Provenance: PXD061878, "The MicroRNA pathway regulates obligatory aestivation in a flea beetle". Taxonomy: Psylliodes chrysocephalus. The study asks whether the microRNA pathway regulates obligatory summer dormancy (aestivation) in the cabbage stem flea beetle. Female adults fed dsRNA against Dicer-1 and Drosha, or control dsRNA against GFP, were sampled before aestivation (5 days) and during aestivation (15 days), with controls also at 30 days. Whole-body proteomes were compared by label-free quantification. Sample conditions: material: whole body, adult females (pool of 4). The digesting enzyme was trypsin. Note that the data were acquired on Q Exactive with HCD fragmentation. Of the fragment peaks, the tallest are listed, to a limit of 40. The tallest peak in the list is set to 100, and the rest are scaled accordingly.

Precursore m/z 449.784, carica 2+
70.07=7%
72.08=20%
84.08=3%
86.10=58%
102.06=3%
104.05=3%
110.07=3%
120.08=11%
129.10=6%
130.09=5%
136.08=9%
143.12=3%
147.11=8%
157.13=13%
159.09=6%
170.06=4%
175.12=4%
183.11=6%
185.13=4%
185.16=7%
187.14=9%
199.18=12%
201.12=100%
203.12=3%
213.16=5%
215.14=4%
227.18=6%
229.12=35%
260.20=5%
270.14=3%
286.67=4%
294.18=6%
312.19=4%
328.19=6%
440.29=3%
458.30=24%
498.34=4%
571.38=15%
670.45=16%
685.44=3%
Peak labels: y(1) +K = 147.11 | y(2) +I = 260.20 | y(4) +PT = 458.30 | y(5) +L = 571.38 | y(6) +V = 670.45 | b(2) +DL = 229.12 | b(3) +V = 328.19 | y(1)-H2O = 129.10 | y(1)-NH3 = 130.09 | y(4)-H2O = 440.29 | a(2) = 201.12 | LV-CO internal = 185.16 | TI-CO internal = 187.14 | LV internal = 213.16 | TI internal = 215.14 | LPT-H2O internal = 294.18 | LPT internal = 312.19 | immonium P = 70.07 | immonium V = 72.08 | immonium K-NH3 = 84.08 | immonium L/I = 86.10
Top candidate: DLVLPTIK
Est. probability: 0.98
Matched intensity: 77%
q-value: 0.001
Source protein: Uncharacterized protein (PSYICH_LOCUS676, A0A9P0CB89)
Location: 153-160
Protein's organism: Psylliodes chrysocephalus